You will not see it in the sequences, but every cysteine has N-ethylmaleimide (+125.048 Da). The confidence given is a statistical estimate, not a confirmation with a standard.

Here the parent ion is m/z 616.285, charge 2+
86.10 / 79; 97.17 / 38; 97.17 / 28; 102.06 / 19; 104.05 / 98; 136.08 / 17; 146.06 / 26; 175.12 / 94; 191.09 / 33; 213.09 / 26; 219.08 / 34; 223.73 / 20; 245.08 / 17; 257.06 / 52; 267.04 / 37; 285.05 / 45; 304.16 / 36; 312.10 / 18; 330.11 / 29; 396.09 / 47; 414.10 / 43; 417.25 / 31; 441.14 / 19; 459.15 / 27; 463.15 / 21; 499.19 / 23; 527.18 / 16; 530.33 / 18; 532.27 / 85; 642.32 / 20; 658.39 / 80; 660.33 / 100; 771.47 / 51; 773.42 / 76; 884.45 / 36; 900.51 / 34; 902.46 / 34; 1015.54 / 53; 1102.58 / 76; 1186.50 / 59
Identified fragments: 86.10 imm. L/I | 102.06 imm. E | 175.12 y1 | 304.16 y2 | 312.10 b2-H2O | 330.11 b2 | 417.25 y3 | 441.14 b3-H2O | 459.15 b3 | 532.27 y4 | 642.32 y5-H2O | 660.33 y5 | 773.42 y6 | 884.45 y7-H2O | 902.46 y7
What it could be:
1) CTELQDIER 99%
Molecular formula: C50H82N14O20S
Share of listed intensity explained: 41%
Measured neutral mass: 1230.555 Da

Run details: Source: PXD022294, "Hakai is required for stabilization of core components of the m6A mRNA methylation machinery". Sample from Drosophila melanogaster. Conditions of this sample: strain: S2R+; material: cells; genotype: control knockdown (lacZ dsRNA). Protease for the digest: trypsin. Spectra from Q Exactive Plus, fragmentation method HCD.